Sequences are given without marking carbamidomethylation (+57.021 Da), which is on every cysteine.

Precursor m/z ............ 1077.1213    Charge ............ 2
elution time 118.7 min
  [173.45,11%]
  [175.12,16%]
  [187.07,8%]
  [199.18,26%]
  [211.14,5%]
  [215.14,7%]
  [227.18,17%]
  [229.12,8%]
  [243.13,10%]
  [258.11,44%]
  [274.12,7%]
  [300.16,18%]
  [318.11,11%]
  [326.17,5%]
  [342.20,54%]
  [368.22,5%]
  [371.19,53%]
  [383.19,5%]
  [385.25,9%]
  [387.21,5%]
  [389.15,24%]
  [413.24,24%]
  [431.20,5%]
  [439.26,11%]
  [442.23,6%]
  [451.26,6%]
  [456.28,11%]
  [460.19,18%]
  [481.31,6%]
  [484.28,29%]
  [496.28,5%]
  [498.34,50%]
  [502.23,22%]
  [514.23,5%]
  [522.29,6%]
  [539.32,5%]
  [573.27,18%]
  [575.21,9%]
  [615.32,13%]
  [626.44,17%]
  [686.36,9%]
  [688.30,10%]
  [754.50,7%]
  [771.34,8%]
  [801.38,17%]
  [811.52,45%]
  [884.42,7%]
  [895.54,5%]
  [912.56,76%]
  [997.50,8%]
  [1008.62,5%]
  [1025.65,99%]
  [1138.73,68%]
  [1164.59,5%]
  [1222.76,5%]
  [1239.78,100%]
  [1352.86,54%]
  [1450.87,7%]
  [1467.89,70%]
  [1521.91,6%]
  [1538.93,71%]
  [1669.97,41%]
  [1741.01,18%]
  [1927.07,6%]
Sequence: LIDAAMADLTIITGQKPLLR
Confidence in the match: almost certain, 99%
Mods: none; Formula: C96H169N25O28S; Precursor error: -0.4 ppm; Matched intensity: 87%; Bonds covered: 16 of 19; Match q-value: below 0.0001; Organism: Fusobacterium nucleatum
Peak assignments: 175.12 -> y1, 498.34 -> y4, 626.44 -> y5, 754.50 -> y6, 811.52 -> y7, 912.56 -> y8, 1025.65 -> y9, 1138.73 -> y10, 1239.78 -> y11, 1352.86 -> y12, 1467.89 -> y13, 1538.93 -> y14, 1669.97 -> y15, 1741.01 -> y16, 1927.07 -> y18, 227.18 -> b2, 342.20 -> b3, 413.24 -> b4, 484.28 -> b5, 615.32 -> b6, 686.36 -> b7, 801.38 -> b8, 481.31 -> y4-NH3, 895.54 -> y8-NH3, 1008.62 -> y9-NH3, 1222.76 -> y11-NH3, 1450.87 -> y13-NH3, 1521.91 -> y14-NH3, 997.50 -> b10-H2O, 199.18 -> a2, 385.25 -> a4, 456.28 -> a5, 187.07 -> internal DA, 211.14 -> internal PL, 215.14 -> internal LT, 229.12 -> internal ID, 258.11 -> internal DAA, 274.12 -> internal AAM, 300.16 -> internal IDA, 318.11 -> internal MAD, 371.19 -> internal IDAA, 389.15 -> internal DAAM, 431.20 -> internal MADL

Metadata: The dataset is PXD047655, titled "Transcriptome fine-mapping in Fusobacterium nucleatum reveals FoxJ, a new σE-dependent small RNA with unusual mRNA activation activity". Species: Fusobacterium nucleatum subsp. nucleatum ATCC 23726. Conditions of this sample: strain: ATCC 23726; material: cells; genome: NZ_CP028109.1. The protease here was trypsin. Mass spectrometer: Orbitrap Fusion. Fragmentation method: HCD.